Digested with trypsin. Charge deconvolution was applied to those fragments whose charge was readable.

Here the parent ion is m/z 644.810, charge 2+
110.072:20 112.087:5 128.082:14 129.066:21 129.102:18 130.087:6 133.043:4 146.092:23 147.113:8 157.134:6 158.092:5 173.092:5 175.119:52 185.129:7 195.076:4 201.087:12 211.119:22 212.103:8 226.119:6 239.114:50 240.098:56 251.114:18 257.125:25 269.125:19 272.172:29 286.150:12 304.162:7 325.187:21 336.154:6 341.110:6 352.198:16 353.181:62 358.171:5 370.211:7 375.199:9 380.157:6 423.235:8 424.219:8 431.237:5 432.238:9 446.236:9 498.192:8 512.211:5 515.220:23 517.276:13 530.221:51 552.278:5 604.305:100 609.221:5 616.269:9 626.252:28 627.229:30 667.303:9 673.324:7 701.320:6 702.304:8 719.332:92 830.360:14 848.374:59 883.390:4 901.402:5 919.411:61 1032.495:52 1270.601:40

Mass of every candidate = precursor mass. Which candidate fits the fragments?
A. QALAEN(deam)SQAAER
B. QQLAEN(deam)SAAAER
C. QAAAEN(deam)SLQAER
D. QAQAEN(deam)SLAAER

Answer: B
Looking at matched b and y ions, we get 4 for A, 12 for B, 3 for C and 4 for D.

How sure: very high, 99%
Peak annotations:
y6: 604.31
y7: 719.33
b3-NH3: 353.18
y9: 919.41
y8: 848.37
b2-NH3: 240.10
y1: 175.12
y10: 1032.50
b2-H2O: 239.11
b2: 257.13
b3-H2O: 352.20
y8-H2O: 830.36
y5: 517.28
y2-H2O: 286.15
AE internal: 201.09
b6-H2O: 667.30
y4: 446.24
y3: 375.20
b4-H2O: 423.24
y7-NH3: 702.30
b4-NH3: 424.22
y2: 304.16
b3: 370.21
LA internal: 185.13
LA-CO internal: 157.13
y7-H2O: 701.32
y3-NH3: 358.17
b5-H2O: 552.28
y1-NH3: 158.09
AE-CO internal: 173.09
R-NH3 immonium: 112.09
y9-H2O: 901.40